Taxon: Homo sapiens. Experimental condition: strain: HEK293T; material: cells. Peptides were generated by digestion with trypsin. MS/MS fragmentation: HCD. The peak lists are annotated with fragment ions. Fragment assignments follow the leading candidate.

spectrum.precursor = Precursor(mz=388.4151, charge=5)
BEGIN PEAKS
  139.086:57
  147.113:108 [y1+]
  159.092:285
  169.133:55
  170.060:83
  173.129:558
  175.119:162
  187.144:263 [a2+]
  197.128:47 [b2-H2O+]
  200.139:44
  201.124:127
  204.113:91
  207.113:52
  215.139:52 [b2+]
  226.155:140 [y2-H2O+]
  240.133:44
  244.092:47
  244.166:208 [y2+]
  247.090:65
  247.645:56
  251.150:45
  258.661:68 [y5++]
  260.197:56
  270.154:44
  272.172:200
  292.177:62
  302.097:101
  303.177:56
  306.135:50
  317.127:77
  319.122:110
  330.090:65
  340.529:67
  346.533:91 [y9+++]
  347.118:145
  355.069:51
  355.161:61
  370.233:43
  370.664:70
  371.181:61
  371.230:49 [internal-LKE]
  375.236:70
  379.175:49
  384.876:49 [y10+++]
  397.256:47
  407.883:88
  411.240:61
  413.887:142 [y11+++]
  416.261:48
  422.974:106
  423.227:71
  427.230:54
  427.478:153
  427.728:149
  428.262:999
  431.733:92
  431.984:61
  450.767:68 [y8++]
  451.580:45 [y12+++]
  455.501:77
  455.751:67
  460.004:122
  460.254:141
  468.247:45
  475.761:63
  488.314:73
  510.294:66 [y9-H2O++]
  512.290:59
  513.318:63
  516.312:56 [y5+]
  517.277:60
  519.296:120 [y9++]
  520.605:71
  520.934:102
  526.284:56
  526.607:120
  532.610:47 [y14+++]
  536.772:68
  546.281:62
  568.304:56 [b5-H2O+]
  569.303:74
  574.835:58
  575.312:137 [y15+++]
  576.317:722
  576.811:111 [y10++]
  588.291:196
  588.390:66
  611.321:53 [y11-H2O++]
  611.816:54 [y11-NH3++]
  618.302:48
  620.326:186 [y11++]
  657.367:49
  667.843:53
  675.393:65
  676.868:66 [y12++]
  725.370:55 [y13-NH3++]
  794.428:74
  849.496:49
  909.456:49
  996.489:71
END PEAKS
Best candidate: TLKENLSDHLRN[+0.9840]GSKPK - confident, 99%
Monoisotopic mass: 1937.0330 Da | Matched intensity: 23% | Bond coverage: 10 of 16 | Organism: Homo sapiens | Observed mass: 1937.039 Da